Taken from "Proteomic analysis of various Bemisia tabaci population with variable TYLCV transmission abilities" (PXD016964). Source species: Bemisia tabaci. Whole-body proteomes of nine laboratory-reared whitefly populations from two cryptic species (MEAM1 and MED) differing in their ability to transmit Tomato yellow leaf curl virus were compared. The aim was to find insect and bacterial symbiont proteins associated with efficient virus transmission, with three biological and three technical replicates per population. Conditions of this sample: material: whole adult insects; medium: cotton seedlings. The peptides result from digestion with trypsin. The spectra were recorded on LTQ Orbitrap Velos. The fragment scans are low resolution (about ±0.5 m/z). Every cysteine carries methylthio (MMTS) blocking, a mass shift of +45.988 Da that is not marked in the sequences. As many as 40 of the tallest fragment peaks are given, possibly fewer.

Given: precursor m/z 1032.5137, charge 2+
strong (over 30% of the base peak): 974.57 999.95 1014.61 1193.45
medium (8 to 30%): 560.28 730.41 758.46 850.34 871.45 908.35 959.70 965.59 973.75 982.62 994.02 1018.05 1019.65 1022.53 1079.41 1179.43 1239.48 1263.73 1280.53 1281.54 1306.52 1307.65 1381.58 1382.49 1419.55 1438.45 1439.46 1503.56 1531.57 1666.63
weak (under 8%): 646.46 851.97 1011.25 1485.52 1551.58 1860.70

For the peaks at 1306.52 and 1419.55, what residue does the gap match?
Gap: 113.03 | Match: leucine or isoleucine (L/I) | Residue mass: 113.08

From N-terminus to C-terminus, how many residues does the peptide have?
Length: 19 residues.

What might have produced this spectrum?
DSAEELLLNNDGFLTDLGK
Estimated probability: 0.99

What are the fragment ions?
646.46 = y6, 850.34 = y8, 871.45 = b8, 974.57 = y18++, 1079.41 = y10, 1193.45 = y11, 1306.52 = y12, 1307.65 = y12 13C, 1419.55 = y13, 1531.57 = b14, 1860.70 = b17

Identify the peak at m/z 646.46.
The annotation at m/z 646.46 is y6, which stands for the last 6 residues (LTDLGK), charge 1+.

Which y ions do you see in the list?
y6, y8, y10, y11, y12, y13 and y18.